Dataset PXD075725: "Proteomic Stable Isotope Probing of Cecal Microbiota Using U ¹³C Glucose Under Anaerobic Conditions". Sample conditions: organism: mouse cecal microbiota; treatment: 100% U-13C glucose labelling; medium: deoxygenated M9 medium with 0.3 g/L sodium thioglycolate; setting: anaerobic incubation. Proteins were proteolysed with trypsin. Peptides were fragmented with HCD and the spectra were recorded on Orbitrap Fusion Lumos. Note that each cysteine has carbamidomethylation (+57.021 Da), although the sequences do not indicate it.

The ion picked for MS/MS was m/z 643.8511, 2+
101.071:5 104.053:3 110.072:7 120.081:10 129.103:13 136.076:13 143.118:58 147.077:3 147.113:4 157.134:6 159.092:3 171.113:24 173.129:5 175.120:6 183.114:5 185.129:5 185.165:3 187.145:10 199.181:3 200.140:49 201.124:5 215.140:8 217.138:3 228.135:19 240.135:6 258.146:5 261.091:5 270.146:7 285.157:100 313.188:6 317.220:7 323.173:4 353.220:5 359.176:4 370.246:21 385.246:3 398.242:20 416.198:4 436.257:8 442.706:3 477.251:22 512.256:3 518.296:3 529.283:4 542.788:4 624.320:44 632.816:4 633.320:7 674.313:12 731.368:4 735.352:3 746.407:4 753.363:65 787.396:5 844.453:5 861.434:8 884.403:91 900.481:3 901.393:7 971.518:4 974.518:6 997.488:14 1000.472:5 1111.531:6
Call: LAQLDLDTIER, high
Modified residues: none; Molecular formula: C55H95N15O20; Calculated mass: 1285.6878 Da; Mass error: -0.1 ppm; Explained intensity: 7%; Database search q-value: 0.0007; Measured neutral mass: 1285.688 Da; Stretches of unproven order: L1-A2, T8-E10
Peak assignments:
* 175.120 = y1
* 518.296 = y4
* 633.320 = y5
* 746.407 = y6
* 861.434 = y7
* 974.518 = y8
* 185.129 = b2
* 313.188 = b3
* 542.788 = y9-H2O++
* 157.134 = a2
* 101.071 = Q immonium
Probably mixed in: TIVALLPDTGER [z=2] - b2 215.140, b4 385.246, y6 674.313, y7 787.396, y8 900.481, y9 971.518